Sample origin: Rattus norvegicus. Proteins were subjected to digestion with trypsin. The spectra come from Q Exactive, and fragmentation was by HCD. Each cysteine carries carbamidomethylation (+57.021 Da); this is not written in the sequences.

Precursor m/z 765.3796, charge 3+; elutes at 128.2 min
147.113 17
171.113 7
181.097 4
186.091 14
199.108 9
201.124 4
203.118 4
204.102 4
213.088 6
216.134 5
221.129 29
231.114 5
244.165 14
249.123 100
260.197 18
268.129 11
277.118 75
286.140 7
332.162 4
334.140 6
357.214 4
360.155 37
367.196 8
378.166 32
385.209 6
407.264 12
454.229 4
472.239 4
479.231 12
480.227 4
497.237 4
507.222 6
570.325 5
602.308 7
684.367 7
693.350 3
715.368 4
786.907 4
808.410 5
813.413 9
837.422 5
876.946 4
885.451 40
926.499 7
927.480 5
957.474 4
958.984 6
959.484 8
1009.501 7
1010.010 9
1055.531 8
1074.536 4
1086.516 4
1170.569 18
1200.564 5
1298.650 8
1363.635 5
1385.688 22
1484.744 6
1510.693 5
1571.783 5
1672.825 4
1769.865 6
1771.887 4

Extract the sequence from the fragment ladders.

Taking the precursor at m/z 765.3796 with its charge of 3+, we get a neutral mass of 2293.117 Da.

Take water plus a proton (19.018) as the start and read the y series from the C-terminus:
y1 147.113: +128.095 = K
y2 260.197: +113.084 = L/I
y3 407.264: +147.067 = F
y4 570.325: +163.061 = Y
y5 684.367: +114.042 = N
y6 813.413: +129.046 = E
y7 926.499: +113.086 = L/I
y8 1055.531: +129.032 = E
y9 1170.569: +115.038 = D
y10 1298.650: +128.081 = K
y11 1385.688: +87.038 = S
y12 1484.744: +99.056 = V
y13 1571.783: +87.039 = S
y14 1672.825: +101.042 = T
y15 1769.865: +97.040 = P
From the final y ion to the whole peptide (MH+): 524.26 = a gap, left open

b ladder (N-terminus first), start = proton (1.007):
b2 277.118: +276.111 = a gap (could be E + F, in either order)
b3 378.166: +101.048 = T

Across the two ladders, b 378.166 to the complement of y 1769.865: 147.10 = F

Together the steps give <gap 276.111>TFPTSVSKDELENYFLK, with each open stretch written as its mass. Each L may be isoleucine.

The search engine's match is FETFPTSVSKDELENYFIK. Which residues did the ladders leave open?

The gap of 276.111 is FE, calculated 276.111.
Whole peptide: calculated 2293.115 Da, measured 2293.117.

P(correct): 99%
Peak annotations: 147.113 y1, 171.113 internal-PT-28, 181.097 internal-PT-18, 199.108 internal-PT, 216.134 internal-SK, 249.123 a2, 260.197 y2, 268.129 internal-PTS-18, 277.118 b2, 286.140 internal-PTS, 360.155 b3-18, 378.166 b3, 385.209 internal-PTSV, 407.264 y3, 472.239 internal-PTSVS, 507.222 b4-18, 570.325 y4, 684.367 y5, 693.350 y11(2+), 813.413 y6, 876.946 y15-17(2+), 885.451 y15(2+), 926.499 y7, 958.984 y16(2+), 959.484 y16(2+) 13C, 1009.501 y17(2+), 1010.010 y17(2+) 13C, 1055.531 y8, 1170.569 y9, 1298.650 y10, 1385.688 y11, 1484.744 y12, 1571.783 y13, 1672.825 y14, 1769.865 y15